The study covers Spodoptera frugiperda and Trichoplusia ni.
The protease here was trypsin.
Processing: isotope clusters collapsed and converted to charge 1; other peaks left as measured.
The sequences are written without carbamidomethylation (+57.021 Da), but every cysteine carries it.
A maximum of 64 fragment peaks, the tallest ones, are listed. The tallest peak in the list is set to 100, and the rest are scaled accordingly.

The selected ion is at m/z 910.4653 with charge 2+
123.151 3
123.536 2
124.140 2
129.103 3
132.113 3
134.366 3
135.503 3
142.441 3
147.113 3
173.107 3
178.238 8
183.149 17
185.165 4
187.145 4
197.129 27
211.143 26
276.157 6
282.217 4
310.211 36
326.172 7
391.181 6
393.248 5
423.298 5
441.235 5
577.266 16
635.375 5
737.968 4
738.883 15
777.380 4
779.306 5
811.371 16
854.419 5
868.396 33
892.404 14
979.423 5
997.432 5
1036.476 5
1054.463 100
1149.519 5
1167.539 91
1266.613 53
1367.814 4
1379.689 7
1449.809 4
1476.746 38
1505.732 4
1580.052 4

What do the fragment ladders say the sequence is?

The neutral mass calculated from the precursor m/z 910.4653 and charge 2+ is 1818.916 Da.

For the y series, read from the C-terminus and start from water plus a proton (19.018):
y1 147.113: +128.095 = K
y2 276.157: +129.044 = E
y3 391.181: +115.024 = D
y4 577.266: +186.085 = W
y6 811.371: +234.105 = perhaps A + Y, or F + S, or H + P (order unknown)
y7 868.396: +57.025 = G
y8 997.432: +129.036 = E
y9 1054.463: +57.031 = G
y10 1167.539: +113.076 = L/I
y11 1266.613: +99.074 = V
y12 1379.689: +113.076 = L/I
y13 1476.746: +97.057 = P
Mass difference, last y ion to MH+: 343.18 = an unread stretch

These steps get as far as <343.18>PLVLGEG<234.105>WDEK, leaving the gaps open. Leu and Ile weigh the same, so both are written L.

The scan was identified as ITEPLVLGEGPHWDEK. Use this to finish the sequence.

343.18: ITE, 343.174 by calculation
234.105: PH, 234.112 by calculation
Total: 1818.915 Da calculated, 1818.916 Da from the precursor.

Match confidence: 0.99
Annotation: 129.103 -> y1-H2O, 147.113 -> y1, 183.149 -> internal PL-CO, 187.145 -> a2, 197.129 -> b2-H2O, 211.143 -> internal PL, 276.157 -> y2, 310.211 -> internal PLV, 326.172 -> b3-H2O, 391.181 -> y3, 423.298 -> internal PLVL, 441.235 -> b4, 577.266 -> y4, 635.375 -> b6-H2O, 738.883 -> y13^2+, 811.371 -> y6, 868.396 -> y7, 979.423 -> y8-H2O, 997.432 -> y8, 1054.463 -> y9, 1149.519 -> y10-H2O, 1167.539 -> y10, 1266.613 -> y11, 1379.689 -> y12, 1476.746 -> y13